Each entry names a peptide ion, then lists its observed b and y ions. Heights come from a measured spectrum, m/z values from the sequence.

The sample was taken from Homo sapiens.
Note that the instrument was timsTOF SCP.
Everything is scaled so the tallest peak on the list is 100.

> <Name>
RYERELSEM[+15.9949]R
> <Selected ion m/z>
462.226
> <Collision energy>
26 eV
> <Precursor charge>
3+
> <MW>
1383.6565
mz        Int.      label
320.172   82        b2
449.214   36        b3
467.741   100       b7^2
532.262   57        b8^2
538.229   53        y4
614.785   86        y9^2
734.358   31        b5
//

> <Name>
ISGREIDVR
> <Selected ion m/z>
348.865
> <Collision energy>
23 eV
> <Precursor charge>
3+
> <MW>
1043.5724
mz        Int.      label
274.187   96        y2
389.214   27        y3
422.735   36        y7^2
466.251   100       y8^2
502.298   18        y4
543.289   24        b5
631.341   14        y5
//

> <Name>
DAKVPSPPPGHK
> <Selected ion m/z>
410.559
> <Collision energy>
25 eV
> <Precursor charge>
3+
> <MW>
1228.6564
mz        Int.      label
284.172   98        y2
315.166   56        b3
414.235   55        b4
438.246   86        y4
511.287   59        b5
535.299   100       y5
598.320   55        b6
//